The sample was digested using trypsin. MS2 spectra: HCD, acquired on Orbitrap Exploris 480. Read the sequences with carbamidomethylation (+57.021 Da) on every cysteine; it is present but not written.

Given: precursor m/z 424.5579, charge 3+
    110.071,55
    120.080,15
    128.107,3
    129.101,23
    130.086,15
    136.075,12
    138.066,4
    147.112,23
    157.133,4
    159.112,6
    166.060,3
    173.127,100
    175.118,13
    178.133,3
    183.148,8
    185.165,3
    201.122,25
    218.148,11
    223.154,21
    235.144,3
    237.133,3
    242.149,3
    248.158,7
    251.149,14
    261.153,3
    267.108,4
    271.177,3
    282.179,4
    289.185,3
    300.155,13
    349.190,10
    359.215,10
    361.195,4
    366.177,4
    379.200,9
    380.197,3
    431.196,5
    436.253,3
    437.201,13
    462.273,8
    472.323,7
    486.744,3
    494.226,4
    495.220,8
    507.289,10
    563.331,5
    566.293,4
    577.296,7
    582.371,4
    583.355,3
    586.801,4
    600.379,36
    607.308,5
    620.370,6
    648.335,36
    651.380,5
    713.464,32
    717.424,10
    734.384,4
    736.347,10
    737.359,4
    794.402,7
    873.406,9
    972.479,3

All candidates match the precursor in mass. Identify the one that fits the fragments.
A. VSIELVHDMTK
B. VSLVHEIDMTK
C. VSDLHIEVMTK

Best fit: B
Match counts for b and y ions: 7 for A, 10 for B and 6 for C.

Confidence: very high, 99%
Matched peaks: imm. H at 110.071; y1-H2O at 129.101; y1-NH3 at 130.086; y1 at 147.112; a2 at 159.112; y2 at 248.158; b3-H2O at 282.179; y3-H2O at 361.195; internal-VHE at 366.177; y3 at 379.200; y8^2 at 486.744; y4 at 494.226; internal-HEID at 495.220; y10^2 at 586.801; y5 at 607.308; y6 at 736.347; y7 at 873.406; y8 at 972.479